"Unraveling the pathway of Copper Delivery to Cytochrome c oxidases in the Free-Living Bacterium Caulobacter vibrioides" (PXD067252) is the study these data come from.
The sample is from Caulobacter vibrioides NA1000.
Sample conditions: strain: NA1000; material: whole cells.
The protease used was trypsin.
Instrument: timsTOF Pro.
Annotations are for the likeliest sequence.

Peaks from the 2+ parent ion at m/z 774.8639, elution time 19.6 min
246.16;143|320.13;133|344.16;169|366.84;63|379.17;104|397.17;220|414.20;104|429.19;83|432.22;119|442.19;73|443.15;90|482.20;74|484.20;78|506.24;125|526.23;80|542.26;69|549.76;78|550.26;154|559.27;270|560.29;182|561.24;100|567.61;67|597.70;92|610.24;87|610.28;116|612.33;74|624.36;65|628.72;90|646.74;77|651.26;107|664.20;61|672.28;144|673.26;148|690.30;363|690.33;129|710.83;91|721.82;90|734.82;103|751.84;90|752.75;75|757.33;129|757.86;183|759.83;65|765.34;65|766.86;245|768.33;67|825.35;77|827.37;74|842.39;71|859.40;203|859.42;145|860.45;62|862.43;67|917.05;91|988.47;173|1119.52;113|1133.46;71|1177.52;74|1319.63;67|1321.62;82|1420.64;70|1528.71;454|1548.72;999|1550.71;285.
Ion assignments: 246.16: y2; 414.20: b4-H2O; 432.22: y4; 542.26: y5-H2O; 550.26: y10-H2O++; 560.29: y5; 561.24: b5; 672.28: b6-H2O; 673.26: b6-NH3; 690.30: b6; 710.83: y13++; 842.39: b8-H2O; 859.42: y8; 988.47: y9; 1319.63: y12; 1420.64: y13; 1548.72: precursor
Sequences that fit:
1. QTTTQ[Deamidated]EGIEQADAR: 95%
Molecular formula: C61H101N19O28 | Monoisotopic mass: 1547.7063 Da | Explained intensity: 37% | Backbone bonds with an ion: 7 of 13 | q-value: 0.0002 | Observed mass: 1547.713 Da | Order taken from the database: T3-Q5, G7-E9, A11-D12, A13-R14